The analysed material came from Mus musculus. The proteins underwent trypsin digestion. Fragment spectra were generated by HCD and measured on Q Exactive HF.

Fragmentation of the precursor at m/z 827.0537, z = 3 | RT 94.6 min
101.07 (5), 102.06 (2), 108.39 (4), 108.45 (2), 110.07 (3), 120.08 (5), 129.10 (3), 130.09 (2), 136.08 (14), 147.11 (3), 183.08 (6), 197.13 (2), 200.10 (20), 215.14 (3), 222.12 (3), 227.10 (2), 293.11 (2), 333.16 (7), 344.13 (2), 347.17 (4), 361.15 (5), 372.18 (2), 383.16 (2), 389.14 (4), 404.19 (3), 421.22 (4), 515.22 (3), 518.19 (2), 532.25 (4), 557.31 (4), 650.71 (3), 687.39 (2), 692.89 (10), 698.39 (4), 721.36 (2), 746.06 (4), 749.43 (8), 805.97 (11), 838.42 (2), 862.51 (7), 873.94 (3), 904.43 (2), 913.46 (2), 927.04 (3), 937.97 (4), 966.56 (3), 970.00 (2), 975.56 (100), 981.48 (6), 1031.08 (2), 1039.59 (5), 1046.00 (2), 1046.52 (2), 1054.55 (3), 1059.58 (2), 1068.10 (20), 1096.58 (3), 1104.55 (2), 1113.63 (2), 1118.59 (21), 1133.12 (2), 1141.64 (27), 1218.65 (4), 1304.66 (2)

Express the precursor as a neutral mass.
Subtract 1.00728 from the m/z and multiply the result by 3: 2478.139 Da.

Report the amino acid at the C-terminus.
That is lysine (K).

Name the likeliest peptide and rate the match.
- [Gln->pyro-Glu]-QNYESGAASFHSLSLHMQDFVK | 99%

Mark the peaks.
147.11 y1
197.13 y3^2
904.43 y7
1104.55 y9
1304.66 y11
721.36 y12^2
838.42 y14^2
873.94 y15^2
937.97 y17^2
981.48 y18^2
1046.00 y19^2
389.14 b3
518.19 b4
129.10 y1-H2O
130.09 y1-NH3
361.15 a3
101.07 Imm-Q
102.06 Imm-E
110.07 Imm-H
120.08 Imm-F
136.08 Imm-Y

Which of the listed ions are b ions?
b3 and b4.

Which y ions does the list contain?
y1, y3, y7, y9, y11, y12, y14, y15, y17, y18 and y19.

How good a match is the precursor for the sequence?
The error is +4.8 ppm, given a calculated m/z of 827.0497.